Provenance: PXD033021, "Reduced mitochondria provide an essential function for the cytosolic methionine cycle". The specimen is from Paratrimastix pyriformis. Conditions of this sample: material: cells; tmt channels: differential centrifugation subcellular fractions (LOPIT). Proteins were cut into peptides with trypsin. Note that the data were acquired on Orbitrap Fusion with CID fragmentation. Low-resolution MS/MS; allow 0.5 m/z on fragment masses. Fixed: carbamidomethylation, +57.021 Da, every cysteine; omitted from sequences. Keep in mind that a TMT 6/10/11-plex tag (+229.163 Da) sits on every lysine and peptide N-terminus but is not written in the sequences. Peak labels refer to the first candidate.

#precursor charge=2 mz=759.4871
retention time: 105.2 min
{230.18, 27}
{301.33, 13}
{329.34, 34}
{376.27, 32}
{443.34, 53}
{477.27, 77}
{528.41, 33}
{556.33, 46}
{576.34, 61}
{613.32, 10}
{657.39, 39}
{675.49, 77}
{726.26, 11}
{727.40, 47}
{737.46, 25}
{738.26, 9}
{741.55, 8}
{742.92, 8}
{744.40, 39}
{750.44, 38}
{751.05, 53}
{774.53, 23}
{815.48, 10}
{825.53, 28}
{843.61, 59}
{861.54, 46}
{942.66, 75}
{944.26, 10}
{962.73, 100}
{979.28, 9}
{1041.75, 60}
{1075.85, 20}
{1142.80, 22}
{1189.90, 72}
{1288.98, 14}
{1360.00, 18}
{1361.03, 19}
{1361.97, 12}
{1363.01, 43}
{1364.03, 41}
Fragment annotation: y1 (376.27); y2 (477.27); y3 (576.34); y4 (675.49); y5 (774.53); y6 (861.54); y7 (962.73); y8 (1075.85); y9 (1189.90); b1 (329.34); b2 (443.34); b3 (556.33); b4 (657.39); b5 (744.40); b6 (843.61); b7 (942.66); b8 (1041.75); b9 (1142.80); b5-H2O (726.26); b6-H2O (825.53); a1 (301.33); a3 (528.41); a6 (815.48); precursor-H2O^2 (750.44)
What it could be:
* VNITSVVVTK	0.99
Modifications: only the fixed ones | Monoisotopic mass: 1516.9594 Da | Precursor mass error: +0.1 ppm | Share of listed intensity explained: 75% | Cleavages seen: 9 of 9 | Protein match: signal-recognition-particle GTPase (PAPYR_2106, A0ABQ8UQT5) | Taxon: Paratrimastix pyriformis